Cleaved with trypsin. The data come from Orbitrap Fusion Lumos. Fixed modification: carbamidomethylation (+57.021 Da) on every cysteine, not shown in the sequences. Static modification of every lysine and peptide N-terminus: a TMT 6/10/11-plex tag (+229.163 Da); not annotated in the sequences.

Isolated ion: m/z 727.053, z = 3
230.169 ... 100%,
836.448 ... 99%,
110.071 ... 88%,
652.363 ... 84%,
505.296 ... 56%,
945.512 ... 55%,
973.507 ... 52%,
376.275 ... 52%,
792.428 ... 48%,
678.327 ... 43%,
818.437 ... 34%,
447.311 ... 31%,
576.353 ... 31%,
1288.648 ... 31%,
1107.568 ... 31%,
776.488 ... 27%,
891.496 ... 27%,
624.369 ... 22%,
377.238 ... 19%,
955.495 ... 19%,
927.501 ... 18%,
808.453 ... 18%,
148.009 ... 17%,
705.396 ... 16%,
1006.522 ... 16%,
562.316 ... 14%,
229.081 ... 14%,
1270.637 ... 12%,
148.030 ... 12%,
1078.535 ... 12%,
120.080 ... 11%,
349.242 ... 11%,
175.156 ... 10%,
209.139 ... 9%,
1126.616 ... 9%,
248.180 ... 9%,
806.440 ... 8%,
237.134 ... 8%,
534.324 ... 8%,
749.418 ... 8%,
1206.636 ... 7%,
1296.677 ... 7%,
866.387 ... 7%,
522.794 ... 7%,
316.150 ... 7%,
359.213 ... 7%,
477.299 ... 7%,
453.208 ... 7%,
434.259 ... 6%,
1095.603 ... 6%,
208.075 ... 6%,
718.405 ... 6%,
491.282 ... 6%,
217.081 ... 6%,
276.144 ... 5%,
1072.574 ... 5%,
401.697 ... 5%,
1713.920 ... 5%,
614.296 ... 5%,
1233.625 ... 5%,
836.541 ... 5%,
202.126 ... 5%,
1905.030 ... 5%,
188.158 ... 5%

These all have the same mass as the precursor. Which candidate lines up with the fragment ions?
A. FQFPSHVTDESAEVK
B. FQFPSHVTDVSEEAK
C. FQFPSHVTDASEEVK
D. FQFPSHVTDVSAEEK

B
In terms of matched b and y ions, the counts are 13 for A, 17 for B, 13 for C and 15 for D.

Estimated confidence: 0.99
Fragment matches: Imm-H 110.071; Imm-F 120.080; int(HV-CO) 209.139; int(TD) 217.081; intact tag 230.169; int(HV) 237.134; int(VTD) 316.150; a1 349.242; y1 376.275; b1 377.238; y2 447.311; int(HVTD) 453.208; a2 477.299; b2 505.296; y3 576.353; a3 624.369; b3 652.363; y4 705.396; b4 749.418; y5 792.428; a5 808.453; b5-H2O 818.437; b5 836.448; y6 891.496; a6 945.512; b6-H2O 955.495; b6 973.507; y7 1006.522; b7 1072.574; y8 1107.568; y9 1206.636; b9-H2O 1270.637; b9 1288.648